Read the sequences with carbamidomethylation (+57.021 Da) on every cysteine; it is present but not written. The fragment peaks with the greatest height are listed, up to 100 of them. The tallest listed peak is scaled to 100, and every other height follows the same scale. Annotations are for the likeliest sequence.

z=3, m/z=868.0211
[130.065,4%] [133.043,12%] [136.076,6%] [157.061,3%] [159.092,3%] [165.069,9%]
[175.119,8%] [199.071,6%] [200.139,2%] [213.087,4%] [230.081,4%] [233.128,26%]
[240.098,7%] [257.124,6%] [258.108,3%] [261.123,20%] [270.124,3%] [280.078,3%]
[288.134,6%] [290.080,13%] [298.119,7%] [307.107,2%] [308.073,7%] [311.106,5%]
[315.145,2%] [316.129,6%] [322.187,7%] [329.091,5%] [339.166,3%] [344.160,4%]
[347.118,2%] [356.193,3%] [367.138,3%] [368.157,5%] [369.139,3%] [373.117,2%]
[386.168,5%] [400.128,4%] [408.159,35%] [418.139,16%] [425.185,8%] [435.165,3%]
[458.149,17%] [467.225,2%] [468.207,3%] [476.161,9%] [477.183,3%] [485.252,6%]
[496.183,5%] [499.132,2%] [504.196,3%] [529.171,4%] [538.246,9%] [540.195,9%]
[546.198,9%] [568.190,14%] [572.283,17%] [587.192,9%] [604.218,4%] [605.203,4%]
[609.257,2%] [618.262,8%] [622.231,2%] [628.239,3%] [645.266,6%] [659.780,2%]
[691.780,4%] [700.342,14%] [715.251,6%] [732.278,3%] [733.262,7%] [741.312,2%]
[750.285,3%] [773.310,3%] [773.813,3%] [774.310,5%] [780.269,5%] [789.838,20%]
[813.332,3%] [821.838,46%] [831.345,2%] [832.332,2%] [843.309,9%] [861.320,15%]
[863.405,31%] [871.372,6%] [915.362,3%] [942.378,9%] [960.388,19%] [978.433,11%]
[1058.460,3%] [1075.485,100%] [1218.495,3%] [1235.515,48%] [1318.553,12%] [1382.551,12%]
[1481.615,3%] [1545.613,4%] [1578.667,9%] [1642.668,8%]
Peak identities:
175.119  y1+
322.187  y2+
485.252  y3+
572.283  y4+
700.342  y5+
863.405  y6+
978.433  y7+
1075.485  y8+
538.246  y8++
1235.515  y9+
618.262  y9++
1382.551  y10+
691.780  y10++
1545.613  y11+
773.310  y11++
1642.668  y12+
821.838  y12++
871.372  y13++
316.129  b2+
476.161  b3+
605.203  b4+
733.262  b5+
861.320  b6+
960.388  b7+
1058.460  y8-NH3+
1218.495  y9-NH3+
609.257  y9-H2O++
1318.553  y10-CH4SO+
659.780  y10-CH4SO++
1481.615  y11-CH4SO+
741.312  y11-CH4SO++
1578.667  y12-CH4SO+
789.838  y12-CH4SO++
298.119  b2-H2O+
458.149  b3-H2O+
587.192  b4-H2O+
715.251  b5-H2O+
843.309  b6-H2O+
942.378  b7-H2O+
288.134  a2+
213.087  int(PD)
233.128  int(PY-CO)
240.098  int(EQ-H2O)
257.124  int(QQ)
258.108  int(EQ)
261.123  int(PY)
280.078  int(M[+15.9949]C-CO)
290.080  int(CE)
308.073  int(M[+15.9949]C)
311.106  int(YM[+15.9949])
347.118  int(WC)
356.193  int(QQV)
368.157  int(EQQ-H2O)
373.117  int(CPD)
386.168  int(EQQ)
400.128  int(CEQ-H2O)
408.159  int(PYM[+15.9949])
418.139  int(CEQ)
546.198  int(CEQQ)
568.190  int(PYM[+15.9949]C)
604.218  int(WCEQ)
780.269  int(PYM[+15.9949]CPD)
133.043  imm. C(cam)
136.076  imm. Y
159.092  imm. W
773.813  y11++ iso1
774.310  y11++ iso2
Candidate: EWCEQQVPYM[+15.9949]CPDYQSYFR, 0.99
Elemental formula: C115H156N28O36S3; Backbone bonds with an ion: 17 of 18; Taxon: Homo sapiens

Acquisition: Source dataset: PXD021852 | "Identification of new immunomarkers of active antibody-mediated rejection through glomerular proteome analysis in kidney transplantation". The specimen is from Homo sapiens. Sample details: material: laser-microdissected glomeruli from FFPE kidney allograft biopsy. Peptides were produced with trypsin as the protease. The data come from Orbitrap Fusion Lumos.